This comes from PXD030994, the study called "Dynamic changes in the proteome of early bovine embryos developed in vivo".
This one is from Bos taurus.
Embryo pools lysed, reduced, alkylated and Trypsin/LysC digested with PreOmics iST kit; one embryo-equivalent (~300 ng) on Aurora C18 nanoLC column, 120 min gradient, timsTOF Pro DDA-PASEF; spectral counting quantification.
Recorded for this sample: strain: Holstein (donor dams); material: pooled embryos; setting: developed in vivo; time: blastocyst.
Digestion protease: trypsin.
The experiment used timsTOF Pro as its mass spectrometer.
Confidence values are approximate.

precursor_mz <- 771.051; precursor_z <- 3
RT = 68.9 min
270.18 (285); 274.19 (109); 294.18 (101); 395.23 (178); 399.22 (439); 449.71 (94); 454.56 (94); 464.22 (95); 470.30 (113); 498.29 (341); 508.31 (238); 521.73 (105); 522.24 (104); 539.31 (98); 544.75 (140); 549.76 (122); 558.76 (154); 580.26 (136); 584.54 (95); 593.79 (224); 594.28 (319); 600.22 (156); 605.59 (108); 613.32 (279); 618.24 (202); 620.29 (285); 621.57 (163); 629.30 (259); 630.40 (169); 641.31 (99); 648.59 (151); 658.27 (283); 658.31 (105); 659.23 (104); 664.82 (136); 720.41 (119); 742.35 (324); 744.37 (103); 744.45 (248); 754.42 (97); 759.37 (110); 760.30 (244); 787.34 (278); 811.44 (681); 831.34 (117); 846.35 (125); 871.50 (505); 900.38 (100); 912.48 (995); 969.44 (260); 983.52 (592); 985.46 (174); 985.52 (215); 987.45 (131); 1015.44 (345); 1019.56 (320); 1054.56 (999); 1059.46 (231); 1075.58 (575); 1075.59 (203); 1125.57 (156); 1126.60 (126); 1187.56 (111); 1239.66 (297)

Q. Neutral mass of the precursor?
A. 2310.131 Da, i.e. (m/z − 1.00728) × 3.

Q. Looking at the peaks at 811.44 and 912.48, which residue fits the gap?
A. Measured gap 101.04 versus residue mass 101.05: a match to threonine (T).

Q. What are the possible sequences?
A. AVVEVDESGTQAAAATGM(ox)VITFK
Estimated confidence: 0.99
Not ruled out: n/a

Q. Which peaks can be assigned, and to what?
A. 270.18 = b3, 294.18 = y2, 395.23 = y3, 399.22 = b4, 470.30 = a5, 498.29 = b5, 508.31 = y4, 613.32 = b6, 742.35 = b7, 754.42 = y6, 811.44 = y7, 912.48 = y8, 969.44 = b10-H2O, 983.52 = y9, 987.45 = b10, 1054.56 = y10

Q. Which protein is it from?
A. Plasma serine protease inhibitor (SERPINA5, Q9N2I2), residues 347 to 369.

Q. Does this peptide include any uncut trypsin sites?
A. It has none.

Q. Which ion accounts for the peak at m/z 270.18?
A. Identity of m/z 270.18: b3 - the first 3 residues (AVV), charge 1+.

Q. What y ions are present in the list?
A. y2, y3, y4, y6, y7, y8, y9 and y10.